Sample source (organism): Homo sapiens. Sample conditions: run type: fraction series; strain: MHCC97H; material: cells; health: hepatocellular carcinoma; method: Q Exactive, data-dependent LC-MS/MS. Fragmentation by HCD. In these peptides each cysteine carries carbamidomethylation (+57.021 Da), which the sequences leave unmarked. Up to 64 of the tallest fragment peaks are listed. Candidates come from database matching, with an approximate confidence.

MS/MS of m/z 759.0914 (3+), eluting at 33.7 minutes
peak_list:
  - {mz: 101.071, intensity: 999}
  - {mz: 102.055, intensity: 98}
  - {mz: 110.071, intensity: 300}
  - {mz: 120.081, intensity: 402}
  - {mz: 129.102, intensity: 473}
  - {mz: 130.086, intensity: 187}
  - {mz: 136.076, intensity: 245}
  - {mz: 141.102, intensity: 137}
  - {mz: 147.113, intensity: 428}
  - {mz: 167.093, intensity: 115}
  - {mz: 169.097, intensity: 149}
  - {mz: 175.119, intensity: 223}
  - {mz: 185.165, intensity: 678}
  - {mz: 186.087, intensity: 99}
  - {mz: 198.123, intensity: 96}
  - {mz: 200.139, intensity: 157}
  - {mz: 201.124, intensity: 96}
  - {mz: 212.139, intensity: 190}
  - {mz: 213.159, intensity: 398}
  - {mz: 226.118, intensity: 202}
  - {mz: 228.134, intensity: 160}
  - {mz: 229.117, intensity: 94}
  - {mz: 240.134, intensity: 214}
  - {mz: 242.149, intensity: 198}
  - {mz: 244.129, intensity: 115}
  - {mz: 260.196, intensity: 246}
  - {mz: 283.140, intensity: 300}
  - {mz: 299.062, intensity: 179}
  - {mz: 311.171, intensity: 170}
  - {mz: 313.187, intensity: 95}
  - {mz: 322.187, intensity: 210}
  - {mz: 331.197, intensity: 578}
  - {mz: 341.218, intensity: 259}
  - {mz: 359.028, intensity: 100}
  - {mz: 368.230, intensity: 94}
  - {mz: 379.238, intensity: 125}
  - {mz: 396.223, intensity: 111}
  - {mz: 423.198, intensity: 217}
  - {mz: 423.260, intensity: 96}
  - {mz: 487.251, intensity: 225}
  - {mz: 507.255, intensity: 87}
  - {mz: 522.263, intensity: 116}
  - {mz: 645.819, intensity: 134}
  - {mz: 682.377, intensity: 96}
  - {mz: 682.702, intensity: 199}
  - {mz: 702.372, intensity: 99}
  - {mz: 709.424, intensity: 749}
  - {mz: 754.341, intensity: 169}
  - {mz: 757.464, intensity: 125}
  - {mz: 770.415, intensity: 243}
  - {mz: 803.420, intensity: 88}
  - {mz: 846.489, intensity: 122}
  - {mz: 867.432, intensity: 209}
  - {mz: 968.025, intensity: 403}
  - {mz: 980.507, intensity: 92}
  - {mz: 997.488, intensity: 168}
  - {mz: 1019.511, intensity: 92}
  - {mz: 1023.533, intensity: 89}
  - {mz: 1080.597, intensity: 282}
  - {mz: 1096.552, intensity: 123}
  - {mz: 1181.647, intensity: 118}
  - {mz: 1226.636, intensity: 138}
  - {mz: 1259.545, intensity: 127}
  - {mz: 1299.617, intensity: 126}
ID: VLQPANLGSTLTPHHPPALPSK
Match confidence: 0.90
PTMs: none
Chemical formula: C103H167N29O29
Precursor error: +1.7 ppm
Protein match: Msx2-interacting protein (SPEN, Q96T58)
Protein positions: 2972-2993
Stretches of unproven order: V1-L2, P4-L7, G8-L11, P13-H14, P16-L19, P20-S21
Peak labels: 101.071: immonium Q, 709.424: y7, 185.165: a2, 331.197: y3, 129.102: y1-H2O, 147.113: y1, 968.025: y19++, 213.159: b2, 110.071: immonium H, 283.140: int. PAN, 1080.597: y10, 341.218: b3, 770.415: y15++, 130.086: y1-NH3, 846.489: y8, 1181.647: y11, 396.223: int. PANL, 313.187: y3-H2O, 1023.533: y20-NH3++